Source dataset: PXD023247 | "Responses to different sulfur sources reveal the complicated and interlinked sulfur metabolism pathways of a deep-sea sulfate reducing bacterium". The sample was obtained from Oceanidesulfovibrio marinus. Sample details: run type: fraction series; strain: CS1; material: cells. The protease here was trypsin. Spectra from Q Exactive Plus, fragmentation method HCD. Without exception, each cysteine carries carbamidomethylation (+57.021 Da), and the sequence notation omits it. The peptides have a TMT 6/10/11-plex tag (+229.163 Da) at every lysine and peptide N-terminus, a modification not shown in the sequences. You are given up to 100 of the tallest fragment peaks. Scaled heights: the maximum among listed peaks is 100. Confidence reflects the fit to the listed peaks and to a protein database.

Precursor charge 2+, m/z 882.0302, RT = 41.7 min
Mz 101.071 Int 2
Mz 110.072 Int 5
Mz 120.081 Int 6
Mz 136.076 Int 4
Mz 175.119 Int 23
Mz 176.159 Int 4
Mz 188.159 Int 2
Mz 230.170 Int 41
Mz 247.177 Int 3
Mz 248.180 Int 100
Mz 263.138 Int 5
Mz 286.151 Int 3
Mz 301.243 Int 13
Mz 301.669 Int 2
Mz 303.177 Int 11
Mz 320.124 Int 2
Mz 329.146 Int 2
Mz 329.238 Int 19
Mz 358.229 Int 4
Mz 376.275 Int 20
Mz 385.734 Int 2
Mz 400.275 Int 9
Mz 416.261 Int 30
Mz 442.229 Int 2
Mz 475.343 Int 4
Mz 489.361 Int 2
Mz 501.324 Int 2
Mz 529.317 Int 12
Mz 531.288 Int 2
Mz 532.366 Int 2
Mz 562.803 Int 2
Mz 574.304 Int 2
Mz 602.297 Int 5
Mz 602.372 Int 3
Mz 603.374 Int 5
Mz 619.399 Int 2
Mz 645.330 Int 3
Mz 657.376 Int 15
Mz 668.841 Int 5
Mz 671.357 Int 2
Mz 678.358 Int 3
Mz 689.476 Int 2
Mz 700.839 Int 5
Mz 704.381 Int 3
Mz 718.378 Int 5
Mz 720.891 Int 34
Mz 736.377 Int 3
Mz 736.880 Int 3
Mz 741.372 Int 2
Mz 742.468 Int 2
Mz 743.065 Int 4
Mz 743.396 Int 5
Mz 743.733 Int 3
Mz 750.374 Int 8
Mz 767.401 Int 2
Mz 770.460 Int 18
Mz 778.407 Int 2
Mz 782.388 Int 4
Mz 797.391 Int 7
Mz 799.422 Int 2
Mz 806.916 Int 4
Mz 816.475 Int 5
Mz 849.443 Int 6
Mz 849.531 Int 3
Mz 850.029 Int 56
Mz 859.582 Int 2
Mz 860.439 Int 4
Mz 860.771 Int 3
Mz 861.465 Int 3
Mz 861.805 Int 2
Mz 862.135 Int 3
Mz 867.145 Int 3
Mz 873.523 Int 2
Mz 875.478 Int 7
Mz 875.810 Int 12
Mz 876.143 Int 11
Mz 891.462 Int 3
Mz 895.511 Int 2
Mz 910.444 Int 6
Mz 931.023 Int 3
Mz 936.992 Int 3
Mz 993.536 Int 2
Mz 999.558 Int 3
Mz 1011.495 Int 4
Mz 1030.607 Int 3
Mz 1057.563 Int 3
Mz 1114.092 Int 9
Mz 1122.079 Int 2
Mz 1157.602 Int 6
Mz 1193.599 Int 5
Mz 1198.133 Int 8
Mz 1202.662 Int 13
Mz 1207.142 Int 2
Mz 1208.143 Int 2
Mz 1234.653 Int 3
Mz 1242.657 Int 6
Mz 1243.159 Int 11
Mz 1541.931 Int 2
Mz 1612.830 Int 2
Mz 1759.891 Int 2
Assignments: 376.275 y1 +K, 475.343 y2 +V, 689.476 y4 +TI, 859.582 y6 +GL, 358.229 b1 +Q, 1057.563 b9-NH3, 850.029 precursor-CH4SO++, 873.523 precursor-NH3++, 101.071 imm Q, 230.170 whole tag
Top candidate: QM[Oxidation]AGTGLGLTIVK, very likely, 90%
Formula: C72[13C]8H141N17[15N]2O22S
Error: +1.7 ppm
Matched intensity: 19%
Backbone bonds with an ion: 5 of 12
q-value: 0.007
Observed mass: 1762.046 Da